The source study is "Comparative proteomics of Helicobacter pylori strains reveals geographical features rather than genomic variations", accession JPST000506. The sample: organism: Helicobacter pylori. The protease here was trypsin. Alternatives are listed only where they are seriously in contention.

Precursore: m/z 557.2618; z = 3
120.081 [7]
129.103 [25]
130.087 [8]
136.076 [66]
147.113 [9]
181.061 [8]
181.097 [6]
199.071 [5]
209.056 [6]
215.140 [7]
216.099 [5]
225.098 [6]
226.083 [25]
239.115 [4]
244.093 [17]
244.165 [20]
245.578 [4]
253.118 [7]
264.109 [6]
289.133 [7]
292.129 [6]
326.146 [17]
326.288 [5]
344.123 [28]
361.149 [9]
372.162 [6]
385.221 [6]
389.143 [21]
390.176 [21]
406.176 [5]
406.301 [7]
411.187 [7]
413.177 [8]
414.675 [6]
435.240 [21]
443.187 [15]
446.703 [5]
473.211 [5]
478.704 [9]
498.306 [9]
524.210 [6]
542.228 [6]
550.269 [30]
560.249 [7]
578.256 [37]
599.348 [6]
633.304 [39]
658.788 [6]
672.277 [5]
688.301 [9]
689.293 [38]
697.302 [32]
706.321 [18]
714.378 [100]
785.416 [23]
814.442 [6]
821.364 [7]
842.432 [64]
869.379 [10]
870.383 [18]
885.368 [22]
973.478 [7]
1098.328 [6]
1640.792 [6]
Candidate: LRDLTDAGMM[Oxidation]DC[Carbamidomethyl]KK (confidence 99%)
Formula: C66H116N20O24S3
Precursor error: +0.1 ppm
Explained intensity: 52%
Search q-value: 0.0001
Protein: Elongation factor Ts (tsf, P55975)
Organism: Helicobacter pylori
Order taken from the database: L1-D3, C12-K13
Ion assignments: y1-18 at 129.103; y1-17 at 130.087; y1 at 147.113; LT internal at 215.140; C[Carbamidomethyl]K internal at 289.133; b3 at 385.221; y7-64^2 at 411.187; y6^2 at 414.675; y3 at 435.240; y7^2 at 443.187; y8-64^2 at 446.703; y8^2 at 478.704; b4 at 498.306; y4 at 550.269; b5 at 599.348; y5-64 at 633.304; b12-18^2 at 689.293; y5 at 697.302; b6 at 714.378; b7 at 785.416; a8 at 814.442; y7-64 at 821.364; b8 at 842.432; y7 at 885.368; b9 at 973.478
Probable co-eluting peptide: ENYQSTHSF, charge 2, m/z 556.74; its peaks: b2 at 244.093; y2 at 253.118; y3 at 390.176; y5 at 578.256; y6 at 706.321; y7 at 869.379